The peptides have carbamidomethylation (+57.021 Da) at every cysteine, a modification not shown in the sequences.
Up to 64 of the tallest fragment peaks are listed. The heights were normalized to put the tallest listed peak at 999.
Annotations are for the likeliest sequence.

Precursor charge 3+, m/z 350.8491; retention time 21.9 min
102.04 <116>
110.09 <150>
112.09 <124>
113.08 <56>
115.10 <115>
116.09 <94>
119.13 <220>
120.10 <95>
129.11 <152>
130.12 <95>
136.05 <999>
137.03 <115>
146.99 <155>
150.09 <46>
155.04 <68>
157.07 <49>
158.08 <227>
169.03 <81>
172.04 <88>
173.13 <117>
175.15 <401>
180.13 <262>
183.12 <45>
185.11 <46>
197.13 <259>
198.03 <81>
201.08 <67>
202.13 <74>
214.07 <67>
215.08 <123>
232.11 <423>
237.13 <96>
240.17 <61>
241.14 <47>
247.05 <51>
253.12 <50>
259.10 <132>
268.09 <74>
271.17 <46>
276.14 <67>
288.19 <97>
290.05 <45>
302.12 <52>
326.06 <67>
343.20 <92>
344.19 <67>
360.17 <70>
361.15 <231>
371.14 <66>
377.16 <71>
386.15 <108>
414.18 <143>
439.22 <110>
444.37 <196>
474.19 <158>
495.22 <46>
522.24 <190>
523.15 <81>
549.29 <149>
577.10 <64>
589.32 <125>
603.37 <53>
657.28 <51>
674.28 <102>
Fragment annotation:
  136.05 imm(Y)
  157.07 y1-18
  158.08 y1-17
  175.15 y1
  214.07 y2-18
  215.08 y2-17
  232.11 y2
  302.12 y5^2
  343.20 y3-18
  360.17 b3-17
  361.15 y3
  377.16 b3
  444.37 y8^2
  474.19 y4
  577.10 b5
  603.37 y5
  674.28 y6
Possible peptides: {"YGRAEIEGR": "99%"}
Modifications: none | Intensity explained: 42% | Backbone bonds with an ion: 7 of 8 | Neutral mass: 1049.525 Da | Residues the ladder does not order: G2-R3

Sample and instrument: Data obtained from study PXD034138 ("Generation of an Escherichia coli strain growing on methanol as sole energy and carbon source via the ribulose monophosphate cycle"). Organism(s): Escherichia coli. Conditions of this sample: material: cells. Enzymatic digestion was performed using trypsin. Recorded on Orbitrap Fusion Lumos. Fragment m/z values are accurate only to about 0.5.